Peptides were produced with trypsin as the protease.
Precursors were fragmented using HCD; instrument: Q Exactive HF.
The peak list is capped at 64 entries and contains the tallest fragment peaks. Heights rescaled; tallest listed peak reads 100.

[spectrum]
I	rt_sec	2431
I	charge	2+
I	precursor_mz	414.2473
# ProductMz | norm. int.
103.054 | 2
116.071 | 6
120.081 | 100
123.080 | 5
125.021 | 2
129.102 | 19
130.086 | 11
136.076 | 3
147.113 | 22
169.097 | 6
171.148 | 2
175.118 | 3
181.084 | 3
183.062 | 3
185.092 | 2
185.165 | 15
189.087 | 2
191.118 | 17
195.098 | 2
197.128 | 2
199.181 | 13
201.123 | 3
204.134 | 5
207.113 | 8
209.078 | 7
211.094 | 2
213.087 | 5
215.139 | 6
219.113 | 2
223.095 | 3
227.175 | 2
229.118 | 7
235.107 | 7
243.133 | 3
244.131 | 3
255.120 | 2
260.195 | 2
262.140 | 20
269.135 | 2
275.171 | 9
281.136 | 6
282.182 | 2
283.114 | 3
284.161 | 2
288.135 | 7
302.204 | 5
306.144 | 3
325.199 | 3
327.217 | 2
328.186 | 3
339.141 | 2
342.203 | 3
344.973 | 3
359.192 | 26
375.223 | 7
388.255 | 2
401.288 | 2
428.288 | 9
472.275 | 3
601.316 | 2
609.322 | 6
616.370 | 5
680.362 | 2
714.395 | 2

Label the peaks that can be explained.
- 147.113: y1
- 262.140: y2
- 359.192: y3
- 472.275: y4
- 601.316: y5
- 714.395: y6
- 227.175: b2
- 129.102: y1-H2O
- 130.086: y1-NH3
- 244.131: y2-H2O
- 199.181: a2

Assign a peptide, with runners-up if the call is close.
{"LLELPDK": "99%"}
Another precursor seems to contribute: IVDLIAGK/2 at m/z 414.76, with y2 204.134, y3 275.171, b3 328.186, y4 388.255, y6 616.370